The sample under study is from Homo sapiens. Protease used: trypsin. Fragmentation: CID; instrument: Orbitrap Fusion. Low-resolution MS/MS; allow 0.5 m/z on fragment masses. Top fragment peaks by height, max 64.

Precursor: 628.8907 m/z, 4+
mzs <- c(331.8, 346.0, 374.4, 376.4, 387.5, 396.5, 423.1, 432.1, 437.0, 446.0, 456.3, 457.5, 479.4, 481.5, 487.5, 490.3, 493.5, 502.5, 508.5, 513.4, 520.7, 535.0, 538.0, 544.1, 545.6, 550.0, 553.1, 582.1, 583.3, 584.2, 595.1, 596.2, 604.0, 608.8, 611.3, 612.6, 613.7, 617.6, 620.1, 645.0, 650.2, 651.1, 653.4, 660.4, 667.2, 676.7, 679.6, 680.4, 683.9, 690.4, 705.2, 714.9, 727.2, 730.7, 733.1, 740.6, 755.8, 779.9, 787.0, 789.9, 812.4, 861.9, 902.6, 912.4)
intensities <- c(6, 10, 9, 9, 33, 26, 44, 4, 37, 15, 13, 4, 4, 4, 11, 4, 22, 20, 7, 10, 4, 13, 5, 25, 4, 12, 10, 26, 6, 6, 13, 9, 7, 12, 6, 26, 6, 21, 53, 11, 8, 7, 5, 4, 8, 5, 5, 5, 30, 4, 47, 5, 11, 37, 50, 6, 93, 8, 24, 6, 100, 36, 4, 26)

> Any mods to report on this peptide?
Affirmative: a TMT 6/10/11-plex tag on the N-terminus and a TMT 6/10/11-plex tag on K17.

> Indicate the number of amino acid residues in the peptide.
17 residues.

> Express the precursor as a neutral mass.
2511.534 Da. Working: subtract the proton mass 1.00728 from the m/z, then multiply by 4.

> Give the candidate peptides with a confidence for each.
(tmt)-LIPHTVLTFVFLEQLRK(tmt)
Estimated confidence: very strong, 99%

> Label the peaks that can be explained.
812.4 = y11^2+ | 755.8 = y10^2+ | 705.2 = y9^2+ | 861.9 = y12^2+ | 387.5 = y4^2+ | 396.5 = b5^2+ | 912.4 = y13^2+ | 582.1 = y7^2+ | 544.1 = b8-H2O^2+ | 617.6 = b9-H2O^2+ | 502.5 = b7^2+ | 446.0 = b6^2+ | 456.3 = b2 | 346.0 = b4^2+ | 553.1 = b8^2+ | 376.4 = y1 | 690.4 = b4 | 902.6 = y5 | 457.5 = b2 isotope

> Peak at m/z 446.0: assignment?
Ion b6^2+ is the peak at m/z 446.0: the first 6 residues (LIPHTV), charge 2+.

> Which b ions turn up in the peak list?
b2, b4, b5, b6, b7 and b8.

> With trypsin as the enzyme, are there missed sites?
1 missed: after R16.

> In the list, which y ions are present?
y1, y4, y5, y7, y9, y10, y11, y12 and y13.